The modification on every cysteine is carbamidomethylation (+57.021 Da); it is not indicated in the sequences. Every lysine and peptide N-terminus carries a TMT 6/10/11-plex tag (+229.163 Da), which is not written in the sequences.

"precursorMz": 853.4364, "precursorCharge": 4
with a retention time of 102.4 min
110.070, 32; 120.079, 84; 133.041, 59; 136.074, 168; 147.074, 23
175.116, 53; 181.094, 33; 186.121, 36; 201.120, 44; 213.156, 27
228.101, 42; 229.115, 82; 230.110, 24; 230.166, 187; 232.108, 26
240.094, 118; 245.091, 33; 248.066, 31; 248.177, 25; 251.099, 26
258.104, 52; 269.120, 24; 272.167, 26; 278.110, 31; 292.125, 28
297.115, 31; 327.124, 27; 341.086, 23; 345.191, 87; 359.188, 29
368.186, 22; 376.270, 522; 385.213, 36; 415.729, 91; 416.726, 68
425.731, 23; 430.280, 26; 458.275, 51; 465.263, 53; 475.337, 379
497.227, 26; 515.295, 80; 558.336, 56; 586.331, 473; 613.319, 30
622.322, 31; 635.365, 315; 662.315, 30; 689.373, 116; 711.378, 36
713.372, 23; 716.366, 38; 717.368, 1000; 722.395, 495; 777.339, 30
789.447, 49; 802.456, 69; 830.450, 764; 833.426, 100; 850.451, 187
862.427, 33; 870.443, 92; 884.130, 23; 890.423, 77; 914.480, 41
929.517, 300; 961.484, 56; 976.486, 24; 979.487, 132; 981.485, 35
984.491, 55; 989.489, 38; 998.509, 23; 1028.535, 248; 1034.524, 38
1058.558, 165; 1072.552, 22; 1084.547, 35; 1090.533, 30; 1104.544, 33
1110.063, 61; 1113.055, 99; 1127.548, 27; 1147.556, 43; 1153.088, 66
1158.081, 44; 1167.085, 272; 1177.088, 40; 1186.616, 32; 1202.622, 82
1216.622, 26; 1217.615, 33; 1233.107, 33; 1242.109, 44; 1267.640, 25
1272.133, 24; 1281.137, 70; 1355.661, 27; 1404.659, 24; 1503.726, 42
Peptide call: DLGAMIVEQGTVLDRIDYNVEQSCVK - high
Modified residues: only the fixed ones | Monoisotopic mass: 3409.7627 Da | Precursor mass error: -13.5 ppm | Intensity explained: 80% | Backbone bonds with an ion: 22 of 25 | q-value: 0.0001 | Order not shown by the fragments: T11-V12, L13-D14, I16-D17
Identified fragments: 376.270 is y1 | 475.337 is y2 | 635.365 is y3 | 722.395 is y4 | 850.451 is y5 | 425.731 is y5++ | 979.487 is y6 | 1355.661 is y9 | 870.443 is y12++ | 984.491 is y14++ | 1084.547 is y16++ | 1113.055 is y17++ | 1177.088 is y18++ | 345.191 is b1 | 458.275 is b2 | 515.295 is b3 | 586.331 is b4 | 717.368 is b5 | 830.450 is b6 | 929.517 is b7 | 1058.558 is b8 | 1186.616 is b9 | 914.480 is b15++ | 1028.535 is b17++ | 1110.063 is b18++ | 1167.085 is b19++ | 1216.622 is b20++ | 1281.137 is b21++ | 833.426 is y5-NH3 | 416.726 is y5-H2O++ | 961.484 is y6-H2O | 1104.544 is y17-NH3++ | 1158.081 is b19-H2O++ | 1272.133 is b21-H2O++ | 430.280 is a2 | 558.336 is a4 | 689.373 is a5 | 802.456 is a6 | 201.120 is internal-TV | 213.156 is internal-IV | 229.115 is internal-VE | 230.110 is internal-EQ-CO | 240.094 is internal-EQ-H2O | 248.066 is internal-SC | 258.104 is internal-EQ | 278.110 is internal-YN | 385.213 is internal-LDR | 133.041 is C(cam) immonium | 136.074 is Y immonium | 230.166 is intact tag

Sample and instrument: The sample under study is from Mus musculus. Experimental condition: run type: fraction series; material: striatum; mixed conditions: vehicle + L-dopa and sitagliptin + L-dopa; fraction: fraction 01. Cleaved with trypsin. The fragmentation method was HCD, and the measurements were made on Orbitrap Exploris 240.